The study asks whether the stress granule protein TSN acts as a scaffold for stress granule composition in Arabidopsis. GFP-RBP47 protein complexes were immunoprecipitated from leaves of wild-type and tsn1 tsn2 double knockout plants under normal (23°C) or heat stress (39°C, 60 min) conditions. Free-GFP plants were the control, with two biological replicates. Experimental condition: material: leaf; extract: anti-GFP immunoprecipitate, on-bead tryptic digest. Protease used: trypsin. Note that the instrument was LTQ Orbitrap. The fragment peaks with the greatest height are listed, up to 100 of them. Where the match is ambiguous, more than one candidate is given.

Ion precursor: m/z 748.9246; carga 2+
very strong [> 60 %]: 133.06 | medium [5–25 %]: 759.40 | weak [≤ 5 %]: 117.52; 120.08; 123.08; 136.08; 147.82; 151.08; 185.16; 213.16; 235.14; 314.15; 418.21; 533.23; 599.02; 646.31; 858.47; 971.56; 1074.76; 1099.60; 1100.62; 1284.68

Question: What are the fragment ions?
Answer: 418.21 y4, 533.23 y5 +D, 646.31 y6 +L, 759.40 y7 +L, 858.47 y8 +V, 971.56 y9 +L, 1099.60 y10 +Q, 1284.68 y12 +GQ, 213.16 b2 +LV, 185.16 a2, 314.15 internal GQQ

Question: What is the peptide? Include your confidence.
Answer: LVGQQLVLLDGGER, probability 0.99